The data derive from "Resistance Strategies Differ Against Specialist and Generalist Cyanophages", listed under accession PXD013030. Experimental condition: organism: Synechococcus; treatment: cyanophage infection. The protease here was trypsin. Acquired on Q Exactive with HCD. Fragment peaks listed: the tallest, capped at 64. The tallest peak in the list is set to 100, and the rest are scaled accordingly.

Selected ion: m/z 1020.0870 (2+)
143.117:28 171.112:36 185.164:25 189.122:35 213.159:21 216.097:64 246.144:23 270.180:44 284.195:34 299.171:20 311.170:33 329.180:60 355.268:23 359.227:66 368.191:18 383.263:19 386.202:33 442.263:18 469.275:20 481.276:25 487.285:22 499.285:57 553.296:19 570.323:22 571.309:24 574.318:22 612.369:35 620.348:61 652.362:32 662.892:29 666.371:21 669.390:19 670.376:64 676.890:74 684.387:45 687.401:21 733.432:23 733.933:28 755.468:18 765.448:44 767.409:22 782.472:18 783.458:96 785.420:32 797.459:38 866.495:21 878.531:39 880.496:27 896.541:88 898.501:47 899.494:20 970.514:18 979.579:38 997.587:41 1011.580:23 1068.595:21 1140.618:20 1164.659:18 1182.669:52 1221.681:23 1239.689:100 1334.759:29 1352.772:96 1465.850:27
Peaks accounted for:
m/z 1239.689: b_13
m/z 783.458: b_8
m/z 1352.772: b_14
m/z 896.541: b_9
m/z 359.227: y_4
m/z 216.097: internal SQ
m/z 670.376: b_7
m/z 329.180: internal LSQ
m/z 1182.669: b_12
m/z 270.180: b_3
m/z 765.448: b_8-H2O
m/z 997.587: b_10
m/z 878.531: b_9-H2O
m/z 979.579: b_10-H2O
m/z 171.112: y_2-H2O
m/z 189.122: y_2
m/z 284.195: internal IGL
m/z 311.170: internal LSQ-H2O
m/z 386.202: internal SQIG
m/z 652.362: b_7-H2O
m/z 1334.759: b_14-H2O
m/z 1465.850: b_15
m/z 185.164: a_2
m/z 1221.681: b_13-H2O
m/z 1011.580: precursor-NH3++
m/z 355.268: a_4
m/z 246.144: y_3
m/z 574.318: y_6
m/z 487.285: y_5
m/z 687.401: y_7
m/z 213.159: b_2
m/z 299.171: internal QGI
m/z 669.390: y_7-H2O
m/z 383.263: b_4
m/z 782.472: y_8-H2O
m/z 1164.659: b_12-H2O
m/z 755.468: a_8
m/z 442.263: internal ILSQ
Proposed peptide: VIGLGTELLTGQGILSQIGLG
How sure: 99%
PTMs: none
Elemental formula: C91H159N23O29
Monoisotopic mass: 2038.1674 Da
Precursor error: -3.9 ppm
Bond coverage: 15 of 20
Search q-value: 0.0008
Observed mass: 2038.159 Da